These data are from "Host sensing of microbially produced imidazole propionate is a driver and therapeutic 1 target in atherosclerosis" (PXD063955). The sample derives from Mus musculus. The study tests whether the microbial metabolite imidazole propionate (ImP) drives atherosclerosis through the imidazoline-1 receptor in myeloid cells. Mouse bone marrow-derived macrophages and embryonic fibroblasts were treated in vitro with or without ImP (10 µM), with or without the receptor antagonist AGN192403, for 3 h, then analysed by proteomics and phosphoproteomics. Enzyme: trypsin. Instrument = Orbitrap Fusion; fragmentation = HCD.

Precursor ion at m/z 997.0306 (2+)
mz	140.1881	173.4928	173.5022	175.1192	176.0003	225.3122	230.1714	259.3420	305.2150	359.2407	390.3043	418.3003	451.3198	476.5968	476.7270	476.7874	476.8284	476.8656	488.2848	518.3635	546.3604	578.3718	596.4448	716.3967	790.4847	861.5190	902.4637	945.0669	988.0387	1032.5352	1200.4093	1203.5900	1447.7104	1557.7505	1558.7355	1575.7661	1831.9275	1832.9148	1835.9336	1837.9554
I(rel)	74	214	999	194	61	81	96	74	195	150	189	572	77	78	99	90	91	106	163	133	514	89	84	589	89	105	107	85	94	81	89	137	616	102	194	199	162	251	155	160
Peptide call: [TMTpro]-LQPFATEADVEEALR
Conf.: 99%
Runners-up: -
Theoretical neutral mass: 1992.0489 Da
Measured neutral mass: 1992.047 Da
What each peak is: 175.1192 = y1, 359.2407 = y3, 488.2848 = y4, 716.3967 = y6, 902.4637 = y8, 1203.5900 = y11, 1447.7104 = y13, 1575.7661 = y14, 418.3003 = b1, 546.3604 = b2, 790.4847 = b4, 861.5190 = b5, 1557.7505 = y14-H2O, 1558.7355 = y14-NH3, 390.3043 = a1, 518.3635 = a2, 988.0387 = prec-H2O^2+, 305.2150 = intact tag